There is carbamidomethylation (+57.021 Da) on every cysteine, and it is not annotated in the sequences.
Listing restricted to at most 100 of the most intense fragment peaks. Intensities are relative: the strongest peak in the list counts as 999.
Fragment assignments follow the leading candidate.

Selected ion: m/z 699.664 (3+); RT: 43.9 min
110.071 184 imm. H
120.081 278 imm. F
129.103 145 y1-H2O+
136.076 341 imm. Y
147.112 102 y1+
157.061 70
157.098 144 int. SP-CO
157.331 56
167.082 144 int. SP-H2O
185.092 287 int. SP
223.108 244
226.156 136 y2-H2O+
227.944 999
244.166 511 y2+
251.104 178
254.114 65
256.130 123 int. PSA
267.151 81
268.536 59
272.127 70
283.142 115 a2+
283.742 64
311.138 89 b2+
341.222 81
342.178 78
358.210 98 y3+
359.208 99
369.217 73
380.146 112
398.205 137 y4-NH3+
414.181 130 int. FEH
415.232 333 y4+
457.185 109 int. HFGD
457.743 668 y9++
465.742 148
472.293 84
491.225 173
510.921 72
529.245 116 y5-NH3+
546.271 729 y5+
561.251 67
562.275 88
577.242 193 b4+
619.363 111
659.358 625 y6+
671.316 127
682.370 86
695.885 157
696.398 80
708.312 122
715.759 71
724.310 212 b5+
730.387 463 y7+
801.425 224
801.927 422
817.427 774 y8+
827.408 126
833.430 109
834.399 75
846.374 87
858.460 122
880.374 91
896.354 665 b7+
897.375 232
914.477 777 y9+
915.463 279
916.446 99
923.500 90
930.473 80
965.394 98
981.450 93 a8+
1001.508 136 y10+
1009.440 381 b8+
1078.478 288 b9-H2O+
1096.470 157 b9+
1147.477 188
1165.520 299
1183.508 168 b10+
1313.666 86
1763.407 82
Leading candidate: YFEHFGDLSSPSAIMGNPK, 99%
Calculated monoisotopic mass: 2095.9673 Da | From protein: Hemoglobin subunit beta (GW7_14163, G5BYJ8) | Observed mass: 2095.970 Da | Stretches of unproven order: Y1-F2, E3-H4, G6-D7

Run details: Organisms in this study: Mus musculus and Heterocephalus glaber. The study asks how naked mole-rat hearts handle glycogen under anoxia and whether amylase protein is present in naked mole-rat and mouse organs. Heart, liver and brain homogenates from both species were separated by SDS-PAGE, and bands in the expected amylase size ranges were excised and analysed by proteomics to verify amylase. Tissue homogenized in RIPA, SDS-PAGE, gel bands (22-65 kDa) excised, reduced, alkylated, trypsin digested, StageTip cleanup; nanoLC C18 on Orbitrap Exploris 480 with FAIMS (-40/-60 V), DDA top 12. Recorded for this sample: extract: in-gel tryptic digest. The digesting enzyme was trypsin. Note that the data were acquired on Orbitrap Exploris 480 with HCD fragmentation.